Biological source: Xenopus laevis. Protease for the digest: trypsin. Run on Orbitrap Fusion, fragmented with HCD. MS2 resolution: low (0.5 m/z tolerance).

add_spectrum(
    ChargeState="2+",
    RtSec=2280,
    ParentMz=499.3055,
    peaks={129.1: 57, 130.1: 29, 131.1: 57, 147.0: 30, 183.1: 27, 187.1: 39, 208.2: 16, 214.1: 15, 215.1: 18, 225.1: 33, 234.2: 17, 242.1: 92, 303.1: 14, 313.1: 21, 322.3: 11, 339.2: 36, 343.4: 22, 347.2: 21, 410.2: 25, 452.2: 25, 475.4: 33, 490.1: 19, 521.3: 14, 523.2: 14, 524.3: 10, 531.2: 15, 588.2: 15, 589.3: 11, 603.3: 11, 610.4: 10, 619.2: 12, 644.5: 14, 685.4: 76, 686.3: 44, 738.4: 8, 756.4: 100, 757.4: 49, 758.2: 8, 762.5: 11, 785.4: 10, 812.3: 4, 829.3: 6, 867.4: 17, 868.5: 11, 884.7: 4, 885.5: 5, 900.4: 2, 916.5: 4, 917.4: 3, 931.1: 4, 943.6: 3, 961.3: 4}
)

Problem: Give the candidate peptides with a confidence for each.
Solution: LQAPIQLSK (confident)

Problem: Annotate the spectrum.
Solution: y1-H2O at 129.1 | y1 at 147.0 | a2 at 214.1 | b2-NH3 at 225.1 | y2 at 234.2 | b2 at 242.1 | b3 at 313.1 | y6++ at 343.4 | y3 at 347.2 | b4 at 410.2 | y4 at 475.4 | precursor-H2O++ at 490.1 | b5 at 523.2 | y5 at 588.2 | y6 at 685.4 | y6 iso1 at 686.3 | y7-H2O at 738.4 | y7 at 756.4 | y7 iso1 at 757.4 | y8 at 884.7

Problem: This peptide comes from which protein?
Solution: ATP-binding cassette sub-family F member 3 (LOC398565, Q7ZX02), residues 90 to 98 (other genes whose proteins hold it: 2).

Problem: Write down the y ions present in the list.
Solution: y1, y2, y3, y4, y5, y6, y7 and y8.